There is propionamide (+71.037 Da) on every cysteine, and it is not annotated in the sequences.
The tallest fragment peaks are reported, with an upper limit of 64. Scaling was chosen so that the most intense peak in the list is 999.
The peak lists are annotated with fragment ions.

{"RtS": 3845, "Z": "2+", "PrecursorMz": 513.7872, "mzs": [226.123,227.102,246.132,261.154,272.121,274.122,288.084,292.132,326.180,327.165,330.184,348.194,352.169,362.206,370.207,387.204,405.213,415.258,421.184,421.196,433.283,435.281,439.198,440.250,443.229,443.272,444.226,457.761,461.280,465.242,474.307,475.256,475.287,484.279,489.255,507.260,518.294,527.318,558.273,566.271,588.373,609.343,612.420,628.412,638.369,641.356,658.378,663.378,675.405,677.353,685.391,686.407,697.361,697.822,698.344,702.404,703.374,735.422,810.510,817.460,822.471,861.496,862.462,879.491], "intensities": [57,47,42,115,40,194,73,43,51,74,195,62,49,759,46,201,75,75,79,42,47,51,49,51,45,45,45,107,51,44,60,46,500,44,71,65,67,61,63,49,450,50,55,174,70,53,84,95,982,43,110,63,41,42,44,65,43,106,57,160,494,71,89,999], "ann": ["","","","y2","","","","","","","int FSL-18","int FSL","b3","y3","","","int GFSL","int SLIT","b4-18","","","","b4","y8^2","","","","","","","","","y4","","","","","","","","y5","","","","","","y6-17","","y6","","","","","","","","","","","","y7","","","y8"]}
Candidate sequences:
1) FGFSLITNK (0.99)
Calculated monoisotopic mass: 1025.5546 Da; Matched intensity: 60%; Bond coverage: 7 of 8; Precursor neutral mass: 1025.560 Da

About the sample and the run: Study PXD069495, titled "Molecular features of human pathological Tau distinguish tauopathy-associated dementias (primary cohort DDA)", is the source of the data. organism=Homo sapiens. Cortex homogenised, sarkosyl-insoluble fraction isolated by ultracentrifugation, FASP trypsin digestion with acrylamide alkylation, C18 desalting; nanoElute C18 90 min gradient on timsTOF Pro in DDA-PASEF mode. The digestion used trypsin. Data were collected on timsTOF Pro.